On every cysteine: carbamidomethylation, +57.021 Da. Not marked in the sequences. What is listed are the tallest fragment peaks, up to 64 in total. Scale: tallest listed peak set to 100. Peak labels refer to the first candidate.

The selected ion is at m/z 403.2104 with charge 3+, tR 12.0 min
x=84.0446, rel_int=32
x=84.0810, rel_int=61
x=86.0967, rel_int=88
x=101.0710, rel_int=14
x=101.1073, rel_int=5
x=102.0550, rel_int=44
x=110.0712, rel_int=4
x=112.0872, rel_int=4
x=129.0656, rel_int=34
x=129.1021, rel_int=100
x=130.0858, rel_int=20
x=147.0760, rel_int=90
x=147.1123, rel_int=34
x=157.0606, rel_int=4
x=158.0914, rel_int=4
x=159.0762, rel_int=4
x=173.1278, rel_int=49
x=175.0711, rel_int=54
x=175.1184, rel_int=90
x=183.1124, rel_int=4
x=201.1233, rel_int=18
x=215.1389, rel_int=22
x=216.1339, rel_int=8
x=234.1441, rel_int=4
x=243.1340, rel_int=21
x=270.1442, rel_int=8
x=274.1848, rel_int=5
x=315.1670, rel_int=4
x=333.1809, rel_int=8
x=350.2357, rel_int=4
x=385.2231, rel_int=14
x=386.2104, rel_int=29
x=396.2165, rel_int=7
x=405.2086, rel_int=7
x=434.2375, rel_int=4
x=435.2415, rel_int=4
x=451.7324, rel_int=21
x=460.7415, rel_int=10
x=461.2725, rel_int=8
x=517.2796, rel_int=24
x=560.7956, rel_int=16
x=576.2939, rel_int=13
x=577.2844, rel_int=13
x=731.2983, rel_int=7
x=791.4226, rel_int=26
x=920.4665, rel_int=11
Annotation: 147.1123 y_1 +K; 333.1809 y_3 +GE; 461.2725 y_4 +K; 576.2939 y_5 +D; 791.4226 y_7 +SK; 396.2165 y_7++; 920.4665 y_8 +E; 460.7415 y_8++; 517.2796 y_9++ +L; 560.7956 y_10++ +S; 175.0711 b_2 +SS; 129.1021 y_1-H2O; 130.0858 y_1-NH3; 315.1670 y_3-H2O; 451.7324 y_8-H2O++; 157.0606 b_2-H2O; 270.1442 b_3-H2O; 147.0760 a_2; 173.1278 SL-CO internal; 183.1124 SL-H2O internal; 201.1233 SL internal; 215.1389 LE-CO internal; 216.1339 SK internal; 243.1340 LE internal; 84.0446 immonium E-H2O; 84.0810 immonium K-NH3; 86.0967 immonium L/I; 101.1073 immonium K; 102.0550 immonium E
Candidate sequences:
1. SSLESKDKGEK, probability 0.99
PTMs: none | Error: +0.1 ppm | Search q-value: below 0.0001 | Protein: Dedicator of cytokinesis protein 2 (DOCK2, Q92608) | Measured neutral mass: 1206.609 Da

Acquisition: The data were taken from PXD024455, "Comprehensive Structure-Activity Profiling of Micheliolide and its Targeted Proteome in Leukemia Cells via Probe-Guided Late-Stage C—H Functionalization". The sample material stems from Homo sapiens. Conditions of this sample: strain: M9-ENL1; material: cell lysate; extract: neutravidin pull-down with biotinylated micheliolide probe. Digestion enzyme: trypsin. Recorded with HCD fragmentation (instrument: Q Exactive Plus).